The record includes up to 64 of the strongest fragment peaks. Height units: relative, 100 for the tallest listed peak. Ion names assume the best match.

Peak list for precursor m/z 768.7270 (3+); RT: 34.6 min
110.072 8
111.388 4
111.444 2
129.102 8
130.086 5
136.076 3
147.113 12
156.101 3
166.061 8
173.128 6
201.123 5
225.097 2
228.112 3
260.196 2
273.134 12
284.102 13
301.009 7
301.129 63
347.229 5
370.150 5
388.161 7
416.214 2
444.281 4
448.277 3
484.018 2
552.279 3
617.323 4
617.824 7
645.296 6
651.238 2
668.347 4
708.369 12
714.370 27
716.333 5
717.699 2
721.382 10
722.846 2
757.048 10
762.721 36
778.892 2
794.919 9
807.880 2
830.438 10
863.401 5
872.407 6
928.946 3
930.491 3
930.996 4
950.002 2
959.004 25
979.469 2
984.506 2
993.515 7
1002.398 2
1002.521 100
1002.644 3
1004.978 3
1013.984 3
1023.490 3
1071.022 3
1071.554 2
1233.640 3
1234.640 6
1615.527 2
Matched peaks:
y1 +K: 147.113
y2 +L: 260.196
y3 +S: 347.229
y4 +T: 448.277
y13^2+: 721.382
y14^2+ +F: 794.919
y15^2+ +A: 830.438
y16^2+ +K[+72.0211]: 930.491
y17^2+ +G: 959.004
y18^2+ +S: 1002.521
y19^3+ +H: 714.370
b2 +YH: 301.129
b3 +S: 388.161
b5 +GK[+72.0211]: 645.296
b6 +A: 716.333
b7 +F: 863.401
b14^2+: 807.880
b15^2+ +E: 872.407
b16^2+ +L: 928.946
b17^2+ +T: 979.469
y1-H2O: 129.102
y1-NH3: 130.086
y17-H2O^2+: 950.002
y18-H2O^2+: 993.515
b3-H2O: 370.150
b18-H2O^2+: 1013.984
b19-NH3^2+: 1071.022
a2: 273.134
precursor-H2O^3+: 762.721
internal SL-CO: 173.128
internal SL: 201.123
internal HS: 225.097
internal SGK[+72.0211]A: 416.214
immonium H: 110.072
immonium Y: 136.076
y16^2+ isotope: 930.996
Match: YHSGK[+72.0211]AFPARPENSELTSLK
Confidence: 90%
Close rivals: none found
PTMs: lactylation on K5 | Molecular formula: C102H158N28O33 | Calculated mass: 2303.1546 Da | Precursor mass error: +2.0 ppm | Source protein: Allergen Cr-PI-like (LOC113214392, A0A6J1TCU3) | Measured neutral mass: 2303.159 Da | Residues whose order the peaks leave open: P8-S14

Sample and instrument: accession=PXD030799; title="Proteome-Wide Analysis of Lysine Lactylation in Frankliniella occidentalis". Species of origin: Frankliniella sp. BIOUG14947-G11. For digestion, trypsin was used. Fragmentation: HCD; instrument: Q Exactive HF.